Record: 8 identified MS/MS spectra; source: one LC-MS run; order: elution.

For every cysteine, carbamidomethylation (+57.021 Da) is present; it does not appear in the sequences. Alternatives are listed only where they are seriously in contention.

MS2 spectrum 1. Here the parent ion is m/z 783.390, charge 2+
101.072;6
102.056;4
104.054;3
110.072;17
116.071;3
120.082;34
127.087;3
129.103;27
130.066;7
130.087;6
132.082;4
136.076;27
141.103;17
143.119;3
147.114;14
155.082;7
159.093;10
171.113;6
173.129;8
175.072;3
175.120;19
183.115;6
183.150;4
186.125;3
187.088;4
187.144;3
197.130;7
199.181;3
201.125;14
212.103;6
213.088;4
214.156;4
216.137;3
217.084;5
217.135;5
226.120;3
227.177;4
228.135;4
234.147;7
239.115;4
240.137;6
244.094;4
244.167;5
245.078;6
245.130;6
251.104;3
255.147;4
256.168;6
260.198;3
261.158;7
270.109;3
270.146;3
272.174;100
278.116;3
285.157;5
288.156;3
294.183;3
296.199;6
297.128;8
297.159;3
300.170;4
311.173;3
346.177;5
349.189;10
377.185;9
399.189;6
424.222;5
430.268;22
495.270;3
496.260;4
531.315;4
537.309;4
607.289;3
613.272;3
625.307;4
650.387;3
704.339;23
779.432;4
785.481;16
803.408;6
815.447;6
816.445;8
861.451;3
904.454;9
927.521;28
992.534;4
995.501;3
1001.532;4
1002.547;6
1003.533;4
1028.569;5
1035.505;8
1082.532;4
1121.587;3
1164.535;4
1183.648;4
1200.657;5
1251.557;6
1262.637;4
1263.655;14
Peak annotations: 175.120 y(1) +R, 272.174 y(2) +P, 607.289 y(5) +YGD, 704.339 y(6) +P, 803.408 y(7) +V, 904.454 y(8) +T, 1035.505 y(9) +M, 1164.535 y(10) +E, 1251.557 y(11) +S, 201.125 b(2) +IS, 861.451 b(8), 255.147 y(2)-NH3, 183.115 b(2)-H2O, 296.199 b(3)-H2O, 173.129 a(2), 270.109 GDP internal, 270.146 SLS-H2O internal, 288.156 SLS internal, 102.056 imm. E, 104.054 imm. M, 136.076 imm. Y
Sequence: ISLSEMTVPYGDPR picked at isotope +1
Probability correct: 0.99
Modifications: none

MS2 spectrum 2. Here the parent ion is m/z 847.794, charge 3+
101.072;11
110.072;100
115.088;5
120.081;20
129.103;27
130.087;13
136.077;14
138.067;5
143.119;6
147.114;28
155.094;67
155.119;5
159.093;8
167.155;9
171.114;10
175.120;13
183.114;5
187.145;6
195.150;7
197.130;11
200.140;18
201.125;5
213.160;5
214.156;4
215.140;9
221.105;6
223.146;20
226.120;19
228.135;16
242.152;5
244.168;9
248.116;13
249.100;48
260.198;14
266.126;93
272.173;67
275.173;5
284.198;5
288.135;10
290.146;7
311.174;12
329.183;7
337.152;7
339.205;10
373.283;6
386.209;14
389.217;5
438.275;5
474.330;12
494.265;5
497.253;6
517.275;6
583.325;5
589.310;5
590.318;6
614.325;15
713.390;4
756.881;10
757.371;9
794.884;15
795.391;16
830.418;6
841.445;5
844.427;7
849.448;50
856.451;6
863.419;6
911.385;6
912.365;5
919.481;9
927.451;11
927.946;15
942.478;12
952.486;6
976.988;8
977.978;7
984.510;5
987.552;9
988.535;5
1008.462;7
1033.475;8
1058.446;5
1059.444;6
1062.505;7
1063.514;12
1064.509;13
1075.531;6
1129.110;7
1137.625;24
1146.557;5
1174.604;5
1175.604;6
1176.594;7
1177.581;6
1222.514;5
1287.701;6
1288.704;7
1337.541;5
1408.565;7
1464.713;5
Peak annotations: 147.114 y(1) +K, 260.198 y(2) +L, 373.283 y(3) +I, 187.145 y(3)++, 474.330 y(4) +T, 1287.701 y(11), 1137.625 y(20)++, 266.126 b(2) +HQ, 987.552 b(9), 927.451 b(16)++, 976.988 b(17)++ +V, 129.103 y(1)-H2O, 130.087 y(1)-NH3, 1129.110 y(20)-NH3++, 248.116 b(2)-H2O, 249.100 b(2)-NH3, 1075.531 b(19)-NH3++, 841.445 p-NH3+++, 339.205 PQI internal, 438.275 PQIV internal, 101.072 imm. Q, 110.072 imm. H, 927.946 b(16)++ 13C, 1288.704 y(11) 13C
Sequence: HQPQIVGLNHQLEDEDVITILK picked at isotope +2
Probability correct: 0.90
Modifications: none

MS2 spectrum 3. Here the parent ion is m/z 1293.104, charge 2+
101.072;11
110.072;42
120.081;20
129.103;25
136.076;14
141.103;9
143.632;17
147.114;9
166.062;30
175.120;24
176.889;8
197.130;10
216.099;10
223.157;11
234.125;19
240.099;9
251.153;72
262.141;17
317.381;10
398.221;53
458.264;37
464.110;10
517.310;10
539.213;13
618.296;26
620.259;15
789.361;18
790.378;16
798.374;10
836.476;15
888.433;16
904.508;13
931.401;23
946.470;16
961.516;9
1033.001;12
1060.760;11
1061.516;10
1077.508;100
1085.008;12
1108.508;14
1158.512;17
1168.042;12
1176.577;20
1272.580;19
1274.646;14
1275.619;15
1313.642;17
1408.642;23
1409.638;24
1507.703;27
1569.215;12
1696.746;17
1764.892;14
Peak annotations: 147.114 y(1) +K, 262.141 y(2) +D, 458.264 y(4) +PV, 618.296 y(5) +C, 1077.508 y(9), 1176.577 y(10) +V, 1313.642 y(11) +H, 251.153 b(2) +IH, 398.221 b(3) +F, 789.361 b(6) +FED, 888.433 b(7) +V, 1108.508 b(9) +GY, 1408.642 b(11) +YH, 1507.703 b(12) +V, 129.103 y(1)-H2O, 1085.008 y(18)-H2O++, 223.157 a(2), 197.130 VP internal, 216.099 TN internal, 539.213 FFED internal, 110.072 imm. H, 120.081 imm. F, 136.076 imm. Y, 1409.638 b(11) 13C
Sequence: IHFFEDVGYYHVPFTNCPVDK picked at isotope +1
Probability correct: 0.99
Modifications: only the fixed ones

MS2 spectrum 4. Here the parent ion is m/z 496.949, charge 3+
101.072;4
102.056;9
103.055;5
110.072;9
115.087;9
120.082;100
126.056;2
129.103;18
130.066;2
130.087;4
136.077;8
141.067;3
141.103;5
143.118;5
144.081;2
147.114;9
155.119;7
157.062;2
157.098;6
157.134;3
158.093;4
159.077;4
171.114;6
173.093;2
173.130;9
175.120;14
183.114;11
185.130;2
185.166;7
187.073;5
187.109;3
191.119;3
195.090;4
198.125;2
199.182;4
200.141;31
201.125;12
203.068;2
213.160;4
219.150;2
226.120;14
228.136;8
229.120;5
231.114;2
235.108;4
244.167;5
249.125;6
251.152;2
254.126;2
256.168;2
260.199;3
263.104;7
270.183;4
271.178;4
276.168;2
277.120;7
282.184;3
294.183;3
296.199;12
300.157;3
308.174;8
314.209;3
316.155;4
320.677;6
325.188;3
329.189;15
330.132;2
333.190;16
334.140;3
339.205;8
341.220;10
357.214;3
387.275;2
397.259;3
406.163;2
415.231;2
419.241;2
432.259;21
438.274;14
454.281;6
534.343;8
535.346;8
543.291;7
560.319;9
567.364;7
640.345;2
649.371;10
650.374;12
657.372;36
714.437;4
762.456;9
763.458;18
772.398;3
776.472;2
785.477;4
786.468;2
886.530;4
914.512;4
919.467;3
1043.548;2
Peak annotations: 175.120 y(1) +R, 276.168 y(2) +T, 333.190 y(3) +G, 432.259 y(4) +V, 560.319 y(5) +Q, 657.372 y(6) +P, 329.189 y(6)++, 772.398 y(7) +D, 919.467 y(8) +F, 201.125 b(2) +LS, 314.209 b(3) +L, 158.093 y(1)-NH3, 415.231 y(4)-NH3, 543.291 y(5)-NH3, 640.345 y(6)-NH3, 320.677 y(6)-NH3++, 183.114 b(2)-H2O, 296.199 b(3)-H2O, 173.130 a(2), 256.168 VGV internal, 270.183 LVG internal, 325.188 PQV internal, 357.214 SLVG internal, 101.072 imm. Q, 120.082 imm. F
Sequence: LSLVGVFDPQVGTR picked at isotope +1
Probability correct: 0.99
Modifications: none

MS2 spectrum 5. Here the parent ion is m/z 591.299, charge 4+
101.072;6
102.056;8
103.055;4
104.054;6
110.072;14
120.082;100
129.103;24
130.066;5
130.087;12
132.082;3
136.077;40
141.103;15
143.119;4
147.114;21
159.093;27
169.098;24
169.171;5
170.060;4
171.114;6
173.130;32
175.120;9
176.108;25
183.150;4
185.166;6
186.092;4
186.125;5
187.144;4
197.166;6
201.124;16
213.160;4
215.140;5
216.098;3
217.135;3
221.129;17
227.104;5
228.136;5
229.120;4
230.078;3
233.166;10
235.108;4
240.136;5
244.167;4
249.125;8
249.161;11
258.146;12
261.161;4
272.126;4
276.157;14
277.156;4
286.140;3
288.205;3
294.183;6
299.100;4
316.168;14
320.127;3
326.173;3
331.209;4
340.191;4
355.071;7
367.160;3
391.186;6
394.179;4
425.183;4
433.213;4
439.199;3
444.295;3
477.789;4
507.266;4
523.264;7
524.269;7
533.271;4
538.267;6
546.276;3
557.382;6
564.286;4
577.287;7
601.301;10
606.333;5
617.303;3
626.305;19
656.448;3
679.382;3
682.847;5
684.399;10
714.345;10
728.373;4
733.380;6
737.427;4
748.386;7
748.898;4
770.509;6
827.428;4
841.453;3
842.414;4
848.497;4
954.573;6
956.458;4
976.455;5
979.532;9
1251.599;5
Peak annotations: 147.114 y(1) +K, 276.157 y(2) +E, 391.186 y(3) +D, 577.287 y(5) +SV, 714.345 y(6) +H, 827.428 y(7) +I, 533.271 y(9)++ +TH, 1251.599 y(11) +GE, 626.305 y(11)++, 682.847 y(12)++ +I, 842.414 y(15)++ +GDF, 249.125 b(2) +FT, 564.286 b(5) +PAF, 129.103 y(1)-H2O, 130.087 y(1)-NH3, 258.146 y(2)-H2O, 130.066 y(2)-NH3++, 524.269 y(9)-H2O++, 617.303 y(11)-H2O++, 546.276 b(5)-H2O, 221.129 a(2), 286.140 IGD internal, 316.168 PAF internal, 320.127 GDF internal, 425.183 GETH internal, 433.213 FIGD internal, 439.199 HSVD internal, 601.301 PAFIGD internal, 102.056 imm. E, 110.072 imm. H, 120.082 imm. F
Sequence: FTPAFIGDFIGETHIHSVDEK picked at isotope +2
Probability correct: 0.99
Modifications: none

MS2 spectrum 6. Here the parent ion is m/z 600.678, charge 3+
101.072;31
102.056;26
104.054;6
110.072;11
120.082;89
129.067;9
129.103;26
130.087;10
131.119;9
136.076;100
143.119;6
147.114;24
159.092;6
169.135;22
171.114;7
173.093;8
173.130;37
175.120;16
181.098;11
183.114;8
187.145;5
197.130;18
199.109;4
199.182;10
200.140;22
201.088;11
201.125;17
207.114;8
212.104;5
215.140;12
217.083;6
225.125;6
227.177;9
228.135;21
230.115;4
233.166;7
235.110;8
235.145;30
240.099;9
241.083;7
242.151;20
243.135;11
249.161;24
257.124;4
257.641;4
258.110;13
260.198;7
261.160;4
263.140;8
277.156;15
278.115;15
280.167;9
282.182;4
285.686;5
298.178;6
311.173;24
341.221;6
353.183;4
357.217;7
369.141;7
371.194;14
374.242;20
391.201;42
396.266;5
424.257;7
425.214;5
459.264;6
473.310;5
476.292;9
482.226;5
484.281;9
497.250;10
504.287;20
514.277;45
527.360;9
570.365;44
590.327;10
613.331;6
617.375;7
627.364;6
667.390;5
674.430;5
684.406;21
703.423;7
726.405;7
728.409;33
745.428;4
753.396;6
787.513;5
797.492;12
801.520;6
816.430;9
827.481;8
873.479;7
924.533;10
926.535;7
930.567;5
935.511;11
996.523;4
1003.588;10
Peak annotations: 147.114 y(1) +K, 260.198 y(2) +L, 374.242 y(3) +N, 473.310 y(4) +V, 570.365 y(5) +P, 285.686 y(5)++, 684.406 y(6) +N, 797.492 y(7) +L, 926.535 y(8) +E, 277.156 b(2) +IY, 391.201 b(3) +N, 504.287 b(4) +I, 617.375 b(5) +L, 745.428 b(6) +Q, 873.479 b(7) +Q, 129.103 y(1)-H2O, 130.087 y(1)-NH3, 357.217 y(3)-NH3, 728.409 b(6)-NH3, 249.161 a(2), 476.292 a(4), 311.173 NPV internal, 341.221 NIL internal, 353.183 QEL-H2O internal, 371.194 QEL internal, 424.257 LNPV internal, 425.214 NPVN internal, 101.072 imm. Q, 102.056 imm. E, 136.076 imm. Y
Sequence: IYNILQQELNPVNLK picked at isotope +1
Probability correct: 0.99
Modifications: none

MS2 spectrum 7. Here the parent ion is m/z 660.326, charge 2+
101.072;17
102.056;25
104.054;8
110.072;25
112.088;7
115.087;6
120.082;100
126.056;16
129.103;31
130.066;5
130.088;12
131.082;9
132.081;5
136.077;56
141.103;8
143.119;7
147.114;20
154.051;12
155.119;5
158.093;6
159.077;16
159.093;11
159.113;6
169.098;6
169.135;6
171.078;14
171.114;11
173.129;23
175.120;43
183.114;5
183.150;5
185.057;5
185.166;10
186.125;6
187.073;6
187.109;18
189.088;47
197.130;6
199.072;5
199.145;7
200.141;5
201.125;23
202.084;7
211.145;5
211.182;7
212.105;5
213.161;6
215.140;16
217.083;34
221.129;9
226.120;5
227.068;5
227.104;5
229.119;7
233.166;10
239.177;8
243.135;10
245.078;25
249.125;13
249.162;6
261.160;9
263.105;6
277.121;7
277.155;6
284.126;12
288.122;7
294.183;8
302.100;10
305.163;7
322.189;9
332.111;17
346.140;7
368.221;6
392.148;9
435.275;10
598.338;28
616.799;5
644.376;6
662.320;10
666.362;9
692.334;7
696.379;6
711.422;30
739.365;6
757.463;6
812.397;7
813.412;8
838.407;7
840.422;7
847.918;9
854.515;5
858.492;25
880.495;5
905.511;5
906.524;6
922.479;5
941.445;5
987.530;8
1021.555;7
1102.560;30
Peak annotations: 175.120 y(1) +R, 322.189 y(2) +F, 435.275 y(3) +L, 598.338 y(4) +Y, 711.422 y(5) +L, 858.492 y(6) +F, 987.530 y(7) +E, 1102.560 y(8) +D, 217.083 b(2) +SE, 332.111 b(3) +D, 158.093 y(1)-NH3, 305.163 y(2)-NH3, 199.072 b(2)-H2O, 189.088 a(2), 392.148 DEF internal, 102.056 imm. E, 112.088 imm. R-NH3, 120.082 imm. F, 136.077 imm. Y
Sequence: SEDEFLYLFR picked at isotope +1
Probability correct: 0.99
Modifications: none

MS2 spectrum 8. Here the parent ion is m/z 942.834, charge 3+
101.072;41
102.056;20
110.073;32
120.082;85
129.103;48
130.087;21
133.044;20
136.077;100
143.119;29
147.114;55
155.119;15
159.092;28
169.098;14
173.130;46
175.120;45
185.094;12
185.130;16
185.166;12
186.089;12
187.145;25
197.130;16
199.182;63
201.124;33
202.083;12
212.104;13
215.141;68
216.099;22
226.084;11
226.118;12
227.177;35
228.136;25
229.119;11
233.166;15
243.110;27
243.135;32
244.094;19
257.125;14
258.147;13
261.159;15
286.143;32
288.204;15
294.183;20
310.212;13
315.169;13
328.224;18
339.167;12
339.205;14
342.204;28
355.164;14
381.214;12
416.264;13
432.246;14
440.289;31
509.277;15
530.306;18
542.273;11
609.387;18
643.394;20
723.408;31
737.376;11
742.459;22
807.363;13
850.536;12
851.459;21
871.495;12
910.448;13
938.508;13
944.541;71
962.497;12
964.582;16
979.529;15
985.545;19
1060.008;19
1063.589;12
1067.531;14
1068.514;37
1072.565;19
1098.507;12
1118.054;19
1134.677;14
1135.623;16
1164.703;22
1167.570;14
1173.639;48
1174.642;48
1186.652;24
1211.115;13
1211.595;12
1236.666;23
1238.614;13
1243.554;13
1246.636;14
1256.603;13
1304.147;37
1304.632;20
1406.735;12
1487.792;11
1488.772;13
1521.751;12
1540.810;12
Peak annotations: 175.120 y(1) +R, 288.204 y(2) +I, 416.264 y(3) +Q, 530.306 y(4) +N, 643.394 y(5) +L, 742.459 y(6) +V, 871.495 y(7) +E, 985.545 y(8) +N, 1072.565 y(9) +S, 1173.639 y(10) +T, 1487.792 y(13) +NSI, 979.529 y(18)++, 286.143 b(3) +DGL, 381.214 b(4)-H2O, 1521.751 b(15)-H2O, 258.147 a(3), 101.072 imm. Q, 102.056 imm. E, 1174.642 y(10) 13C
Sequence: DGLLNQVQTNAAINSITSNEVLNQIR picked at isotope +1
Probability correct: 0.85
Modifications: none

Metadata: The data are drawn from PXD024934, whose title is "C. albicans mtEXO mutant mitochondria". Source organism: Candida albicans. Sample conditions: material: isolated mitochondria; extract: FASP trypsin digest. Proteolysis was carried out with trypsin. Recorded with HCD fragmentation (instrument: LTQ Orbitrap Elite).